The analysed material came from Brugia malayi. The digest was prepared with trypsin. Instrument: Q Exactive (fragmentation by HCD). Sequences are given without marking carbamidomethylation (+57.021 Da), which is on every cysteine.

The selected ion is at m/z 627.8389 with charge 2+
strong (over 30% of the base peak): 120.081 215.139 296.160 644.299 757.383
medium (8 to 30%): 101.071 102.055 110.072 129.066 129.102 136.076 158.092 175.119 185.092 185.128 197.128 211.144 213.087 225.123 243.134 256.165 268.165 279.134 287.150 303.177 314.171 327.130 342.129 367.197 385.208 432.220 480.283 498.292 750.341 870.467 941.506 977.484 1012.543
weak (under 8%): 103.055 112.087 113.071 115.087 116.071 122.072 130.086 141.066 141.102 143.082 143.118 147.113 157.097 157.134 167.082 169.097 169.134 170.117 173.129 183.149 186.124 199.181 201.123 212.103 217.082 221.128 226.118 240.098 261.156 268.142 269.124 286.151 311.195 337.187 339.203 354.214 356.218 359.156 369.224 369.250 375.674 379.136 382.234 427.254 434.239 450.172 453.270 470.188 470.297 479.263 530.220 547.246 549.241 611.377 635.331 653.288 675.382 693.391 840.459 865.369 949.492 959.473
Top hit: ELAALLPDEQR (99%)
Modified residues: none | Monoisotopic mass: 1253.6616 Da | Precursor mass error: +1.3 ppm | Intensity explained: 60% | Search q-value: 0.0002 | Organism: Brugia malayi
Explained peaks: 175.119: y1; 303.177: y2; 432.220: y3; 547.246: y4; 644.299: y5; 757.383: y6; 870.467: y7; 941.506: y8; 1012.543: y9; 243.134: b2; 314.171: b3; 385.208: b4; 498.292: b5; 611.377: b6; 158.092: y1-NH3; 286.151: y2-NH3; 530.220: y4-NH3; 225.123: b2-H2O; 296.160: b3-H2O; 367.197: b4-H2O; 480.283: b5-H2O; 102.055: a1; 215.139: a2; 470.297: a5; 115.087: int. AA-CO; 143.082: int. AA; 157.134: int. LA-CO; 183.149: int. LP-CO; 185.092: int. PD-CO; 185.128: int. LA; 211.144: int. LP; 213.087: int. PD; 256.165: int. LAA; 342.129: int. PDE; 369.250: int. LAAL; 470.188: int. PDEQ; 101.071: imm Q; 112.087: imm R-NH3